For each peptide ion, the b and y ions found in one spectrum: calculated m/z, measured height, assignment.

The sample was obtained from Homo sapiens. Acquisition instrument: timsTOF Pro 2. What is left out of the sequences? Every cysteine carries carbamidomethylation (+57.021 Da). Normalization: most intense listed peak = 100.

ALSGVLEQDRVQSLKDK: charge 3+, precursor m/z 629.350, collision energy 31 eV
<peaks>
262.140   40 y2
329.182   32 b4
428.250   26 b5
503.319   10 y4
544.807   30 y9²⁺
590.351   25 y5
608.836   29 y10²⁺
673.357   32 y11²⁺
718.409   28 y6
729.899   86 y12²⁺
779.433   28 y13²⁺
807.944   43 y14²⁺
817.478   23 y7
851.460   100 y15²⁺
908.002   3 y16²⁺
</peaks>

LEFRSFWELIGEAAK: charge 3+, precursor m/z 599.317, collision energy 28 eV
<peaks>
289.187   46 y3
418.230   49 y4
475.251   23 y5
483.745   53 b7²⁺
548.267   94 b8²⁺
588.335   68 y6
604.809   47 b9²⁺
701.419   50 y7
777.409   33 y13²⁺
780.404   49 b6
830.462   40 y8
841.930   100 y14²⁺
966.483   42 b7
1016.541   23 y9
1095.526   49 b8
1208.610   27 b9
</peaks>

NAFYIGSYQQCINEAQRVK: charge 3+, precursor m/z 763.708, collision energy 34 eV
<peaks>
333.156   90 b3
402.282   23 y3
422.735   46 y7²⁺
496.219   34 b4
530.341   46 y4
601.378   24 y5
609.303   32 b5
687.351   35 y11²⁺
730.421   29 y6
753.357   17 b7
768.883   47 y12²⁺
812.399   19 y13²⁺
840.910   81 y14²⁺
897.452   70 y15²⁺
957.548   31 y8
978.983   100 y16²⁺
1022.471   29 b17²⁺
1044.479   36 b9
1052.518   41 y17²⁺
1088.036   52 y18²⁺
1117.578   21 y9
1245.637   10 y10
1680.812   16 y14
</peaks>

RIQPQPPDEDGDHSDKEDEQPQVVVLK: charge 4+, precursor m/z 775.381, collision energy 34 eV
<peaks>
391.760   39 y7²⁺
398.251   39 b3
455.790   40 y8²⁺
520.311   41 y9²⁺
531.272   37 b9²⁺
557.402   50 y5
623.362   100 b5
685.461   16 y6
782.513   43 y7
908.416   26 b16²⁺
910.572   26 y8
933.466   24 y16²⁺
972.938   44 b17²⁺
1154.642   20 y10
1159.002   41 b20²⁺
1176.564   27 b10
1190.051   26 y21²⁺
1238.577   20 y22²⁺
</peaks>

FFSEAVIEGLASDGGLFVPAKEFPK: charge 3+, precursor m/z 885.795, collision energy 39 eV
<peaks>
295.144   30 b2
391.234   5 y3
511.219   100 b4
582.256   36 b5
648.372   71 y5
681.324   40 b6
746.396   50 y14²⁺
781.914   68 y15²⁺
794.408   39 b7
816.461   30 y7
866.967   52 y17²⁺
915.530   45 y8
923.451   41 b8
931.488   47 y18²⁺
988.030   59 y19²⁺
1037.565   29 y20²⁺
1062.598   27 y9
1073.083   47 y21²⁺
1093.556   12 b10
1137.604   38 y22²⁺
1181.120   16 y23²⁺
1254.655   26 y24²⁺
1593.780   37 b16
</peaks>

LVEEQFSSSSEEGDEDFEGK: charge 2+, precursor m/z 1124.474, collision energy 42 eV
<peaks>
471.245   81 b4
595.272   100 y5
599.304   84 b5
724.315   60 y6
746.372   99 b6
896.363   86 y8
1007.468   64 b9
1241.480   73 y11
1328.512   20 y12
1502.577   48 y14
</peaks>